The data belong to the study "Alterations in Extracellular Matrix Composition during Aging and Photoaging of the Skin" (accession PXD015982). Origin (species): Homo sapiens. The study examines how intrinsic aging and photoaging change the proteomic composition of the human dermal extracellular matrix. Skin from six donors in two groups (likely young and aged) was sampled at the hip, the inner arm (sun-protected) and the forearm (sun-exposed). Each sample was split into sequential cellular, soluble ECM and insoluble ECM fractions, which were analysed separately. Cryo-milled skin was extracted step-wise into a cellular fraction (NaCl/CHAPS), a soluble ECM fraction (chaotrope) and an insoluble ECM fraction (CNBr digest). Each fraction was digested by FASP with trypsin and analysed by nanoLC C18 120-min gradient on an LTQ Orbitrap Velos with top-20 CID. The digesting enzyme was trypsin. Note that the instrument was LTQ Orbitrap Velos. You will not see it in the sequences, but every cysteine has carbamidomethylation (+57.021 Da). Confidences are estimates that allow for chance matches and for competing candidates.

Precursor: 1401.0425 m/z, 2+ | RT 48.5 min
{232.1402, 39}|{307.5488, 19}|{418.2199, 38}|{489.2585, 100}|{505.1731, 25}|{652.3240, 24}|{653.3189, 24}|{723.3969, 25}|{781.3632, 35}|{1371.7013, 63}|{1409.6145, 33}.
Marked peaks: 232.1402 y2, 418.2199 y3, 489.2585 y4, 652.3240 y5, 781.3632 y6, 505.1731 b4
Interpretation: CSQEGGGSGSYEEGCQSLM[Oxidation]EYAWGR (90%)
Theoretical neutral mass: 2800.0799 Da | Error: -3.4 ppm | Bond coverage: 6 of 24 | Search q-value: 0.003 | Organism: Homo sapiens | Precursor neutral mass: 2800.070 Da